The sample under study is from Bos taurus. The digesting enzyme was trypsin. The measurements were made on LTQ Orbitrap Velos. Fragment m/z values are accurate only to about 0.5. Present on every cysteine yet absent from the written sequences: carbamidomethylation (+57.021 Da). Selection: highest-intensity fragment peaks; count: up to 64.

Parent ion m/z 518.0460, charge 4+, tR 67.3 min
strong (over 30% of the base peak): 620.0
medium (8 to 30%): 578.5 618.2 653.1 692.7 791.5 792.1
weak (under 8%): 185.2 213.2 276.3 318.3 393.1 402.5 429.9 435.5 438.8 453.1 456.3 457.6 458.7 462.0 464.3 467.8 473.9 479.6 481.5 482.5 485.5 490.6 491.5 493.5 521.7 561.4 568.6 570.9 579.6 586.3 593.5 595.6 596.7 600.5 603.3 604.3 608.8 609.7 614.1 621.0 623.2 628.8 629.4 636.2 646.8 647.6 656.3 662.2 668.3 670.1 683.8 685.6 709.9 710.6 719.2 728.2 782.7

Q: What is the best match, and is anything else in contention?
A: LVFKPDLTLEEVQAKNPK - firm, 99%

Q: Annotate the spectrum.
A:
| m/z | ion |
|---|---|
| 185.2 | a2+ |
| 213.2 | b2+ |
| 578.5 | y10++ |
| 620.0 | y16+++ or y11-H2O++ |
| 653.1 | y17+++ |
| 692.7 | b12++ |
| 791.5 | y14++ |

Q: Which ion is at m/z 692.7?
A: m/z 692.7: b12++, the first 12 residues (LVFKPDLTLEEV), charge 2+.

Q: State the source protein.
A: Beta-1,4-galactosyltransferase (B4GALT4, F6RH18), residues 90 to 107.

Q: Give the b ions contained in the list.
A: b2 and b12.

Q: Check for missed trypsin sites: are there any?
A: Missed after K15; count 1.